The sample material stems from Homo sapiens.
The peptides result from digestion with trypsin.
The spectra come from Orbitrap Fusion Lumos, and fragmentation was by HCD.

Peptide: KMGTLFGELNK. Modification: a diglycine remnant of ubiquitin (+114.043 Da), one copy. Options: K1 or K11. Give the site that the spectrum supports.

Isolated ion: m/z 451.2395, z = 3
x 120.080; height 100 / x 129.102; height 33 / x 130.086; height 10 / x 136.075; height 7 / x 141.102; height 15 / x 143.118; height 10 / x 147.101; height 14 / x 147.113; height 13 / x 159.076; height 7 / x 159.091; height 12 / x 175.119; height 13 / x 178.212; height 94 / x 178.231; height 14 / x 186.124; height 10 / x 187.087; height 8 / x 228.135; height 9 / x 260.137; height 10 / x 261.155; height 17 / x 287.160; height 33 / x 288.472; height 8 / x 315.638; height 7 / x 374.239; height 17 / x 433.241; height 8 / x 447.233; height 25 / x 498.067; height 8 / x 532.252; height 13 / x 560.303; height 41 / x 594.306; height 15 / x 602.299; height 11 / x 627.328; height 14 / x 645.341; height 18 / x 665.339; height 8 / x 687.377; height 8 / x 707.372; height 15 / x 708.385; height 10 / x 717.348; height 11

Evidence: y3 at 374.239, y5 at 560.303 and b5 at 645.341. Fits K1. Does not fit K11. K1 is the modified position, so the peptide reads K[GG]MGTLFGELNK.

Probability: 99%
Assigned peaks: 120.080 imm(F), 129.102 y1-H2O, 130.086 y1-NH3, 147.113 y1, 159.076 int GT, 228.135 int LN, 261.155 y2, 374.239 y3, 532.252 b4, 560.303 y5, 627.328 b5-H2O, 645.341 b5, 707.372 y6